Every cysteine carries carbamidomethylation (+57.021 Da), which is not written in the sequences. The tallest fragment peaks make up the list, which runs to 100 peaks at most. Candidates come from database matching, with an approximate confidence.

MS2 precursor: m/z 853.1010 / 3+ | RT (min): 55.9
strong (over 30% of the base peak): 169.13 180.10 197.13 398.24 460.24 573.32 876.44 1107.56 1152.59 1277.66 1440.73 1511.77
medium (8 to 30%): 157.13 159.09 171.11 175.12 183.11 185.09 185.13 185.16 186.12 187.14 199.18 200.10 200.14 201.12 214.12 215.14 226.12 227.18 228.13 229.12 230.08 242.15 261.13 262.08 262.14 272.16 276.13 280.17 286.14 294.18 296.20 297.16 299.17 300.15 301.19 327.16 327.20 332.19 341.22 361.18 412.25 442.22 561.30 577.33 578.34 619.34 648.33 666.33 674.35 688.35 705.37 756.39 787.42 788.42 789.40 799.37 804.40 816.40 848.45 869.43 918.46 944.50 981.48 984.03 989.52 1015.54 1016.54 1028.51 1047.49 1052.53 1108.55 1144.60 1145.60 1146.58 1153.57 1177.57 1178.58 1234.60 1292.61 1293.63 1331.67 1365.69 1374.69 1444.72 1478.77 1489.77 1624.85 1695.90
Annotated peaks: {"262.14": "y2+", "460.24": "y4+", "573.32": "y5+", "688.35": "y6+", "944.50": "y8+", "1107.56": "y9+", "1277.66": "y11+", "1440.73": "y12+", "1511.77": "y13+", "756.39": "y13++", "1624.85": "y14+", "1695.90": "y15+", "848.45": "y15++", "984.03": "y18++", "261.13": "b2+", "442.22": "y4-H2O+", "197.13": "b2-CH4SO+", "1028.51": "b10-H2O+", "242.15": "internal-AVA", "272.16": "internal-TAV"}
Peptide: LM[Oxidation]NDTTAVALAYGIYKQDLPTDK - 0.99
PTMs: oxidation on M2
Formula: C113H181N27O38S
Calculated monoisotopic mass: 2556.2782 Da
Explained intensity: 26%
Precursor neutral mass: 2556.281 Da
Residues the ladder does not order: L1-M2, N3-T5, T6-V8, G13-I14, K16-Q17, P20-T21, D22-K23

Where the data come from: The protein sample was treated with trypsin for digestion. Acquisition was done on Orbitrap Fusion Lumos.